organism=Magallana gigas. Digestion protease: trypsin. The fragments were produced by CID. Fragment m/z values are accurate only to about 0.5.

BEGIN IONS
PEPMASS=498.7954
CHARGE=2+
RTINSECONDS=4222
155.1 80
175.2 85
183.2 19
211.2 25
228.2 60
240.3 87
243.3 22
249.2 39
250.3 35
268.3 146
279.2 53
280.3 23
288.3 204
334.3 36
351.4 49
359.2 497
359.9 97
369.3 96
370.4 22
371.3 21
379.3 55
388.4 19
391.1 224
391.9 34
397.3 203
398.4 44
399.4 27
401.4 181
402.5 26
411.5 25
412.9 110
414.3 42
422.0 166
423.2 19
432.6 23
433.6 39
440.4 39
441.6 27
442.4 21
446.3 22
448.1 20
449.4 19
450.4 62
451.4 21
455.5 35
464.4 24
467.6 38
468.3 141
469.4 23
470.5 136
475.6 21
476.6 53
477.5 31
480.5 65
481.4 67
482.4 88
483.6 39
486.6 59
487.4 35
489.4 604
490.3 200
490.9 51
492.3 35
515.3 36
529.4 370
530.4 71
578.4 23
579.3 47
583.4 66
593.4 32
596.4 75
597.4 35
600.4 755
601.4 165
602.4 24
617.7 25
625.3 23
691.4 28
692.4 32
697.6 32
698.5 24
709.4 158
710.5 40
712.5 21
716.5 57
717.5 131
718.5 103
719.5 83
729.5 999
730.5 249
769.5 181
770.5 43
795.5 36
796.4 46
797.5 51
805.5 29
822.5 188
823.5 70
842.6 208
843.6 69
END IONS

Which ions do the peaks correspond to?
ion	m/z
y1 +R	175.2
y2 +L	288.3
y3 +L	401.4
y4 +Q	529.4
y5 +A	600.4
y6 +E	729.5
y7 +I	842.6
y7^2	422.0
y8^2 +P	470.5
b2 +GP	155.1
b3 +I	268.3
b4 +E	397.3
b5 +A	468.3
b6 +Q	596.4
b7 +L	709.4
b8 +L	822.5
y5-NH3	583.4
y6-NH3	712.5
b4-H2O	379.3
b6-H2O	578.4
b6-NH3	579.3
b7-H2O	691.4
b7-NH3	692.4
b8-NH3	805.5
a3	240.3
parent-H2O^2	489.4
b4 isotope	398.4
y3 isotope	402.5
b5 isotope	469.4
y4 isotope	530.4
b6 isotope	597.4
y5 isotope	601.4
b7 isotope	710.5
y6 isotope	730.5
b8 isotope	823.5
y7 isotope	843.6

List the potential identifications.
GPIEAQLLR
ID confidence: confident, 99%

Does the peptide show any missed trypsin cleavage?
Missed sites: 0.

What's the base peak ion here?
m/z 729.5: y6, the last 6 residues (EAQLLR), charge 1+.